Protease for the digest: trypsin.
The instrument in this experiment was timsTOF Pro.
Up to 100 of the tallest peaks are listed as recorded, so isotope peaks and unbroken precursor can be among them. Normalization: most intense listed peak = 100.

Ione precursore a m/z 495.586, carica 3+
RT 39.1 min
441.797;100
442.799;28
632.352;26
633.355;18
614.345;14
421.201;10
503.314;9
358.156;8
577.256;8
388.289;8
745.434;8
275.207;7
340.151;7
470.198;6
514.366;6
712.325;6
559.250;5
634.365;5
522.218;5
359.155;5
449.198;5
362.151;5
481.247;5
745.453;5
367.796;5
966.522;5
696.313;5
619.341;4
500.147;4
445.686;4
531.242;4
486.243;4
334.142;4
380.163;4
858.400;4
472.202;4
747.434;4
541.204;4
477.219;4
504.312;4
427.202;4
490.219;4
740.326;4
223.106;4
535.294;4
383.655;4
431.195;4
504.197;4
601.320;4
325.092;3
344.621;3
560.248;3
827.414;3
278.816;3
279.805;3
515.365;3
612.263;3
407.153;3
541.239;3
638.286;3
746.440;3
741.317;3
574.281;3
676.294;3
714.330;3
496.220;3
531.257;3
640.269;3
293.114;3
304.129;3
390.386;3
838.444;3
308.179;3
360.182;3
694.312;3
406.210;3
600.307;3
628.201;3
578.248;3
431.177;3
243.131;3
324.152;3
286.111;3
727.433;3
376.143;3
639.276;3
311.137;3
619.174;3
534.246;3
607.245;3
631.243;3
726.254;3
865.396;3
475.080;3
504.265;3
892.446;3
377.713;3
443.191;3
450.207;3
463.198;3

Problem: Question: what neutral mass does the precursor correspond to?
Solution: Result 1483.736 Da; calc: (m/z − 1.00728) × 3.

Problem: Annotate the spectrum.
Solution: y2 (275.207), y3 (388.289), y4 (503.314), y5 (632.352), y6 (745.453), y10^2 (600.307), b4 (449.198), b6 (577.256), b7 (740.326), y5-H2O (614.345), y6-H2O (727.433), b4-H2O (431.195), b6-H2O (559.250), a7 (712.325), IED internal (358.156), b6-H2O iso1 (560.248), y5 iso1 (633.355)

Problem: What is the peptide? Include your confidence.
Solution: PTSYAGYIEDLKK
Match confidence: 99%
Other possibilities: none close

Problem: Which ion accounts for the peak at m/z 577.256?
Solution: m/z 577.256 is b6: the first 6 residues (PTSYAG), charge 1+.